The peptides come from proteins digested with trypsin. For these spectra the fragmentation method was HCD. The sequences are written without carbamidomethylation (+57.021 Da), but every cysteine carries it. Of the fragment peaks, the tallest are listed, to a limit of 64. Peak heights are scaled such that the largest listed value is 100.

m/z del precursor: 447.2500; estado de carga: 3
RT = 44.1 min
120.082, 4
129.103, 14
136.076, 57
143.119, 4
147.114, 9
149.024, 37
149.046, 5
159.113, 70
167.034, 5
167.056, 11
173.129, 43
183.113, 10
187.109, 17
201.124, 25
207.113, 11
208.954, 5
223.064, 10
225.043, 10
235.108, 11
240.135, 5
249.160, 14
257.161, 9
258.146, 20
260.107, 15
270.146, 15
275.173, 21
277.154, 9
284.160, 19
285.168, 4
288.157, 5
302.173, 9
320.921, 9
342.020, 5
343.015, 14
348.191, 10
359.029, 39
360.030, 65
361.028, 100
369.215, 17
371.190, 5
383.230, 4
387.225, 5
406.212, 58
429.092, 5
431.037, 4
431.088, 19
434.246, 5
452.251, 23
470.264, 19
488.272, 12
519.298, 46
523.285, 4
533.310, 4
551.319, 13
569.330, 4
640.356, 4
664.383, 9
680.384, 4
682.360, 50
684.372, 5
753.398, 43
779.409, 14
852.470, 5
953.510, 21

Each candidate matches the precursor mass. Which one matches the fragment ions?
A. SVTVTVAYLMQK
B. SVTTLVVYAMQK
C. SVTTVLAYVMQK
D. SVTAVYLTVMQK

Select A (SVTVTVAYLMQK). Matched b and y ion counts: 12 for A, 5 for B, 7 for C and 5 for D.

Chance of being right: 99%
Fragment matches: y1-H2O 129.103, immonium Y 136.076, y1 147.114, a2 159.113, VT-CO internal 173.129, VT-H2O internal 183.113, b2 187.109, VT internal 201.124, AY-CO internal 207.113, AY internal 235.108, YL-CO internal 249.160, y2-H2O 257.161, y2-NH3 258.146, MQ internal 260.107, b3-H2O 270.146, y2 275.173, YL internal 277.154, TVT-H2O internal 284.160, b3 288.157, TVT internal 302.173, AYL internal 348.191, b4-H2O 369.215, b4 387.225, y3 406.212, b5-H2O 470.264, b5 488.272, y4 519.298, b6-H2O 569.330, y5 682.360, y6 753.398, y7 852.470, y8 953.510